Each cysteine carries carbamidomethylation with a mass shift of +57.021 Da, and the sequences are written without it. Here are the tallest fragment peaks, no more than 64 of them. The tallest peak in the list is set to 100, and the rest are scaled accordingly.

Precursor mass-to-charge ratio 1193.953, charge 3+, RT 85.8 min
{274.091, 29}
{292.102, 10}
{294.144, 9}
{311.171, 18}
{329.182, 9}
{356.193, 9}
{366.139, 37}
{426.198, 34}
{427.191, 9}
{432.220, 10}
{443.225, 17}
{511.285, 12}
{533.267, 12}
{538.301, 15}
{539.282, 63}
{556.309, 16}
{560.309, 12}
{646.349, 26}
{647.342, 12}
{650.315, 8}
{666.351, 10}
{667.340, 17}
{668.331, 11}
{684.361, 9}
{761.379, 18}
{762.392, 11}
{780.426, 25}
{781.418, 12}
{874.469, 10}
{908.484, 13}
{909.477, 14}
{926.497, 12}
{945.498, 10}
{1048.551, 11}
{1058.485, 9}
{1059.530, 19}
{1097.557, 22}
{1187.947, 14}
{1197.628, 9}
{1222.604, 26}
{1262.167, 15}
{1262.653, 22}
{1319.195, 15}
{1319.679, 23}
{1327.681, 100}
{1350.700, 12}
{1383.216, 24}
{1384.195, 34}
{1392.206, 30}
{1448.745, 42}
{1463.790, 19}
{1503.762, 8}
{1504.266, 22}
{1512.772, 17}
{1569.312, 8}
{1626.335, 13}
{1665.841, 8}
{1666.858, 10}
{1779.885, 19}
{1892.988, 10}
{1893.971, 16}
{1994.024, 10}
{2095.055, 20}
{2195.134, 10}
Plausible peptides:
  QTVNLQLQ[Deamidated]PYSLVTTLNSDLKYNALDLTNNGK | 98%
Monoisotopic mass: 3578.8468 Da; Intensity explained: 73%; Neutral mass: 3578.837 Da; Stretches of unproven order: Q1-V3, P9-Y10, S11-L12, S18-D19, N29-K32
Fragment ions: [(311.171, "b_3-H2O"), (329.182, "b_3"), (356.193, "internal NLQ"), (426.198, "b_4-NH3"), (432.220, "y_4"), (443.225, "b_4"), (533.267, "y_5"), (538.301, "b_5-H2O"), (539.282, "b_5-NH3"), (556.309, "b_5"), (560.309, "internal PYSLV"), (646.349, "y_6"), (666.351, "b_6-H2O"), (667.340, "b_6-NH3"), (684.361, "b_6"), (761.379, "y_7"), (780.426, "b_7-NH3"), (874.469, "y_8"), (908.484, "b_8-H2O"), (909.477, "b_8-NH3"), (926.497, "b_8"), (945.498, "y_9"), (1059.530, "y_10"), (1097.557, "y_20²⁺"), (1187.947, "precursor-H2O³⁺"), (1197.628, "y_22²⁺"), (1222.604, "y_11"), (1327.681, "y_24²⁺"), (1350.700, "y_12"), (1383.216, "y_25-H2O²⁺"), (1392.206, "y_25²⁺"), (1448.745, "y_26²⁺"), (1463.790, "y_13"), (1503.762, "y_27-H2O²⁺"), (1504.266, "y_27-NH3²⁺"), (1512.772, "y_27²⁺"), (1569.312, "y_28²⁺"), (1626.335, "y_29²⁺"), (1665.841, "y_15"), (1666.858, "y_30-H2O²⁺"), (1779.885, "y_16"), (1892.988, "y_17"), (1994.024, "y_18"), (2095.055, "y_19")]

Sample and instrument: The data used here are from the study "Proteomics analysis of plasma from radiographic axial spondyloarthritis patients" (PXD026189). The specimen is from Homo sapiens. Sample details: material: depleted plasma; time: baseline; treatment: none (pre-treatment); clinical group: axial spondyloarthritis, non-responder. Proteolysis was carried out with trypsin. Instrument: Q Exactive HF.